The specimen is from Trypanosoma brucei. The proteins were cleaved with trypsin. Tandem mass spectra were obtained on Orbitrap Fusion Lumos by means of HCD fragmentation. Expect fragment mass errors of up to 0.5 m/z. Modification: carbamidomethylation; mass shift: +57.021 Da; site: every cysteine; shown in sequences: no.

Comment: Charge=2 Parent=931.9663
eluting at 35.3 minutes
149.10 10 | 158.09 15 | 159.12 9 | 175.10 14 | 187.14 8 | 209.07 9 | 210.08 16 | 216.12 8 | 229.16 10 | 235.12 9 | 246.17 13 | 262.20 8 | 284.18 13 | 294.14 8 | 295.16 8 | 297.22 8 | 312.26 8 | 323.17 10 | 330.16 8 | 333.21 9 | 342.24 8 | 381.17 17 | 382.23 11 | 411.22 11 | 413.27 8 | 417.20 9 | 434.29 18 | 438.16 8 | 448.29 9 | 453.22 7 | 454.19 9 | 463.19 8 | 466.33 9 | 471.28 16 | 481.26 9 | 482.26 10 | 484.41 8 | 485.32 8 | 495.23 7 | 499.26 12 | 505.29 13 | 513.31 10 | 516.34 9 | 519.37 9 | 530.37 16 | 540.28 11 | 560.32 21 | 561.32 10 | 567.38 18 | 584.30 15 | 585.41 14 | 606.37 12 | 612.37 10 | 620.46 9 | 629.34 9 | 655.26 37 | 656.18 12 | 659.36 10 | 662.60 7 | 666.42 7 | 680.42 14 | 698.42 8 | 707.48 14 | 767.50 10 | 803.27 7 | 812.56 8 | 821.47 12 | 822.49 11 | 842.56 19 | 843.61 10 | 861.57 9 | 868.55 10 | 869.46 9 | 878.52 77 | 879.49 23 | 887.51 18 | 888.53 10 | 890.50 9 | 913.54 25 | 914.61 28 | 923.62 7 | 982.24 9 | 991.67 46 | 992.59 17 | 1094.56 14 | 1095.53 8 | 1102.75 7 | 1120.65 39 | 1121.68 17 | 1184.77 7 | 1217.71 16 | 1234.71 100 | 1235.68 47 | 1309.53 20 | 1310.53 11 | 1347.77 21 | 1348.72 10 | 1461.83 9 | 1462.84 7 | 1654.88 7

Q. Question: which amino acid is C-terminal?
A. That is arginine (R).

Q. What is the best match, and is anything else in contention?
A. VSTNNINELGNTTATASR (confident)

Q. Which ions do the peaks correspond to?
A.
y1: 175.10
b2: 187.14
y2: 262.20
y3: 333.21
y4: 434.29
b5-NH3: 499.26
y5: 505.29
b5: 516.34
y6: 606.37
b6-NH3: 612.37
b6: 629.34
y7: 707.48
y8: 821.47
y9: 878.52
y9 M+1: 879.49
y10: 991.67
y10 M+1: 992.59
y11-H2O: 1102.75
y11: 1120.65
y11 M+1: 1121.68
y12: 1234.71
y12 M+1: 1235.68
y13: 1347.77
y13 M+1: 1348.72
y14: 1461.83
y14 M+1: 1462.84